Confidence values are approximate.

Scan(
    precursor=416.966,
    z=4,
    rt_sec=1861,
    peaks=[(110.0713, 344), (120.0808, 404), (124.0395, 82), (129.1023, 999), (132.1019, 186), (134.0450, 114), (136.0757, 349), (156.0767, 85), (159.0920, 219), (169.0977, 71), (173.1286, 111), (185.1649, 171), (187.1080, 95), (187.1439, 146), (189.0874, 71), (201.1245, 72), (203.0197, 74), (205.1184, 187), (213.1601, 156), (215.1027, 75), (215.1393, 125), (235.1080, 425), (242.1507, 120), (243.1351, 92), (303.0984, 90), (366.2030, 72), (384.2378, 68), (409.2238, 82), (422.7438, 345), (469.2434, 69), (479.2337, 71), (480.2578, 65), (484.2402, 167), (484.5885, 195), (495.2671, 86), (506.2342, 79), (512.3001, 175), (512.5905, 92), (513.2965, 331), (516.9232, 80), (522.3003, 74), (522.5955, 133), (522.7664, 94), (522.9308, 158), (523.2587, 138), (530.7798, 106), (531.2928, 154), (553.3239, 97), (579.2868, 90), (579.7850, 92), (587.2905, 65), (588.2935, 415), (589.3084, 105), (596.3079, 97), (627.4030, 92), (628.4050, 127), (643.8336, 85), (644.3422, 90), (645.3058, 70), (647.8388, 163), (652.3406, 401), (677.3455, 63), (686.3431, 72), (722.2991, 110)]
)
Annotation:
mz,ion
132.1019,y1+ +L
553.3239,y4+ +RHQ
422.7438,y6++ +YK
480.2578,y7++ +D
530.7798,y8++ +T
588.2935,y9++ +D
652.3406,y10++ +K
522.5955,y12+++ +DF
215.1027,b2+ +VD
242.1507,y2-H2O+
243.1351,y2-NH3+
579.2868,y9-H2O++
579.7850,y9-NH3++
643.8336,y10-NH3++
187.1080,a2+
110.0713,H immonium
120.0808,F immonium
136.0757,Y immonium
522.9308,y12+++ M+1
Likeliest peptide: VDFKDTDYKRHQL
Probability: 99%
Chemical formula: C74H113N21O23 | Backbone bonds with an ion: 9 of 12 | Protein: Cytosolic purine 5'-nucleotidase (NT5C2, P49902) | Taxon: Homo sapiens | Neutral mass: 1663.835 Da | Order taken from the database: Y8-K9, R10-Q12

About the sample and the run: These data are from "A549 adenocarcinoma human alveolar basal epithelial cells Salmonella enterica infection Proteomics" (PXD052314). The study covers Escherichia coli and Homo sapiens. Experimental condition: strain: A549; material: cells. The peptides were analyzed without enzymatic digestion. MS2 spectra: HCD, acquired on Orbitrap Exploris 480.